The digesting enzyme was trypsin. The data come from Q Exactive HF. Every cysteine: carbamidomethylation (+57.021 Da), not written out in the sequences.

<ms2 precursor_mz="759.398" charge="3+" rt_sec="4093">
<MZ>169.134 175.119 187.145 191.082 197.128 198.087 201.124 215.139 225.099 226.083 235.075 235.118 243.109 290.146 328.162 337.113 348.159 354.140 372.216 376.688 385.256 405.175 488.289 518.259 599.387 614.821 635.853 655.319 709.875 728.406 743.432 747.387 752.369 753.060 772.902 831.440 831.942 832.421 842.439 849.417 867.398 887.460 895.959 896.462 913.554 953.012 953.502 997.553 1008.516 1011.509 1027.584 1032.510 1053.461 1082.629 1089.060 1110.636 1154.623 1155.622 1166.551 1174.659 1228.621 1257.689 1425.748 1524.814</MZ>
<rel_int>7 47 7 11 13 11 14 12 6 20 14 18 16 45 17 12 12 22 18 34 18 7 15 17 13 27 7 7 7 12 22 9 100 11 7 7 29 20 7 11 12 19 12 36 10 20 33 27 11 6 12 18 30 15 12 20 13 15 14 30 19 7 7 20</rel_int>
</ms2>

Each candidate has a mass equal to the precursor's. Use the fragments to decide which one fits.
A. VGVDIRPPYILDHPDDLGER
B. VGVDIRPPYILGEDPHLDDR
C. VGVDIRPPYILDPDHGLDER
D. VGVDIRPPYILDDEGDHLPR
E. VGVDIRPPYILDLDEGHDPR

The answer is B. The number of matched b and y ions is 7 for A, 16 for B, 7 for C, 8 for D and 7 for E.

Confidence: highly likely, 90%
Identified fragments:
y6	752.369
y1	175.119
y2	290.146
y6(2+)	376.688
y16(2+)	953.502
y9	1053.461
b9	997.553
b14	1524.814
b10	1110.636
y4	518.259
y5(2+)	328.162
y10	1166.551
y19(2+)	1089.060
y7	867.398
y5	655.319
y3	405.175